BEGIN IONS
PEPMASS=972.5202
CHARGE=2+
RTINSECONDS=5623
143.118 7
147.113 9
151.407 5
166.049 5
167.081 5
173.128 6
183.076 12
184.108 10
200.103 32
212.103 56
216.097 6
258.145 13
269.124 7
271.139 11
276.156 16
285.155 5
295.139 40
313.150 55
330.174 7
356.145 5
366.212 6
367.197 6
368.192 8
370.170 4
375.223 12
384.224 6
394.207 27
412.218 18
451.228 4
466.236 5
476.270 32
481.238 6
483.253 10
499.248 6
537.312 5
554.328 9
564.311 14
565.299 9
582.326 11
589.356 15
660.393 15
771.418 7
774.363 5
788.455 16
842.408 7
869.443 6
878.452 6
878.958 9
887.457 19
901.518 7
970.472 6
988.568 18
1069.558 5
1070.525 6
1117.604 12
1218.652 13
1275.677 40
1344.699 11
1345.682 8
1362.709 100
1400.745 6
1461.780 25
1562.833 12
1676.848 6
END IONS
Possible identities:
  GLPNTVSGTESTQALLAE[+14.0157]K[+14.0157] [0.60]
Observed mass: 1943.026 Da
Interpreted peaks: 143.12: a2 | 295.14: internal PNT-18 | 313.15: internal PNT | 375.22: y3 | 412.22: internal PNTV | 466.24: b5-17 | 483.25: b5 | 499.25: internal PNTVS | 554.33: a6 | 564.31: b6-18 | 565.30: b6-17 | 582.33: b6 | 878.45: y17-18^2 | 878.96: y17-17^2 | 887.46: y17^2 | 901.52: y8 | 988.57: y9 | 1117.60: y10 | 1218.65: y11 | 1275.68: y12 | 1344.70: y13-18 | 1345.68: y13-17 | 1362.71: y13 | 1461.78: y14 | 1562.83: y15 | 1676.85: y16

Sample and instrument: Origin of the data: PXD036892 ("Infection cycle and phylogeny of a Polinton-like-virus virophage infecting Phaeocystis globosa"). The sample: method: Q Exactive HF. Enzyme: trypsin. Fragmentation was carried out by HCD.